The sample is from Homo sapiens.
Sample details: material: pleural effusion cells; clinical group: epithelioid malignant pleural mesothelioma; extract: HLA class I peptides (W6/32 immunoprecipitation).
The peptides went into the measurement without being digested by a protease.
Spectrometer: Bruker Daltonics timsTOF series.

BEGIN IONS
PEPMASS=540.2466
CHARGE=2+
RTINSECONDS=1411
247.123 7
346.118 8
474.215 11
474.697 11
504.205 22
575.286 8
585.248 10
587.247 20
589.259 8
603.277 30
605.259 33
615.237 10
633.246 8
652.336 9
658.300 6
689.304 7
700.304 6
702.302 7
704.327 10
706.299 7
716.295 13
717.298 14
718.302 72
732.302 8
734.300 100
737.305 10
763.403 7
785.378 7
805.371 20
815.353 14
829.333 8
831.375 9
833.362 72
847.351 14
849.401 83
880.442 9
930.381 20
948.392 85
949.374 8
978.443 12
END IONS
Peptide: TEDKMEVDL
Reliability: secure, 99%
PTMs: none | Elemental formula: C44H74N10O19S | Intensity explained: 67% | Cleavages seen: 8 of 8 | Source protein: Serine/threonine-protein phosphatase 6 regulatory subunit 3 (PPP6R3, Q5H9R7) | Protein positions: 669-677 | Organism: Homo sapiens | Order taken from the database: none
Peak assignments:
ion	m/z
y2	247.123
y7	849.401
y8	978.443
b3	346.118
b4	474.215
b5	605.259
b6	734.300
b7	833.362
b8	948.392
b8^2+	474.697
y7-18	831.375
b5-18	587.247
b6-18	716.295
b7-18	815.353
b8-18	930.381
a6	706.299
a7	805.371
int. EDKM	504.205